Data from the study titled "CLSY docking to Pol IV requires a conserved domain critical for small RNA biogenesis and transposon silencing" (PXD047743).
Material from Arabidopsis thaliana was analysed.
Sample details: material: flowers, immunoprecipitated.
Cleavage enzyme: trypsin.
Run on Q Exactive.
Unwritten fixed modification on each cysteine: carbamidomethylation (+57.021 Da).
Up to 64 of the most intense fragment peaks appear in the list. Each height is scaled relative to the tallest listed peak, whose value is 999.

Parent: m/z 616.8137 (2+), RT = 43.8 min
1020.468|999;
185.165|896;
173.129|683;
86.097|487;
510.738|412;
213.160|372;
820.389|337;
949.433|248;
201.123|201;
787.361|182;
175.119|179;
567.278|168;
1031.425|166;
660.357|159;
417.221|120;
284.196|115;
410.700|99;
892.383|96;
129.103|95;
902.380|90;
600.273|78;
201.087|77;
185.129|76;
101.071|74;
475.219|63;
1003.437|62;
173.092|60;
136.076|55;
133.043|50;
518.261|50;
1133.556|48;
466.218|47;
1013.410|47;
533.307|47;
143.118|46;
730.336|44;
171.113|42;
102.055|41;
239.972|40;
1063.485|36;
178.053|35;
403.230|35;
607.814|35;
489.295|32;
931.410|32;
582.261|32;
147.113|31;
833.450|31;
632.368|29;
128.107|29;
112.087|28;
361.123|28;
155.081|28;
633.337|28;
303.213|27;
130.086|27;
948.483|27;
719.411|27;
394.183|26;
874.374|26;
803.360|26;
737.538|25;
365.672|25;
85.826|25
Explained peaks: 86.097 (L/I immonium), 102.055 (E immonium), 112.087 (R-NH3 immonium), 129.103 (y1-H2O), 130.086 (y1-NH3), 133.043 (C(cam) immonium), 147.113 (y1), 173.092 (AE-CO internal), 185.129 (IA internal), 185.165 (a2), 201.087 (AE internal), 213.160 (b2), 284.196 (b3), 303.213 (y2), 410.700 (y6^2), 466.218 (y7-H2O^2), 475.219 (y7^2), 489.295 (y3), 510.738 (y8^2), 567.278 (y9^2), 607.814 (prec-H2O^2), 660.357 (y5), 803.360 (y6-NH3), 820.389 (y6), 931.410 (y7-H2O), 949.433 (y7), 1003.437 (y8-NH3), 1020.468 (y8), 1133.556 (y9)
Proposed sequence: VIAECGNWRK, 99%
Formula: C53H85N17O15S
Calculated mass: 1231.6132 Da
Precursor error: -0.3 ppm
From protein: NAD(P)H-quinone oxidoreductase subunit N, chloroplastic (ndhN, Q9LVM2)
Location: 184-193
Organism: Arabidopsis thaliana
Precursor neutral mass: 1231.613 Da
Order not fixed by the main ion series: G6-N7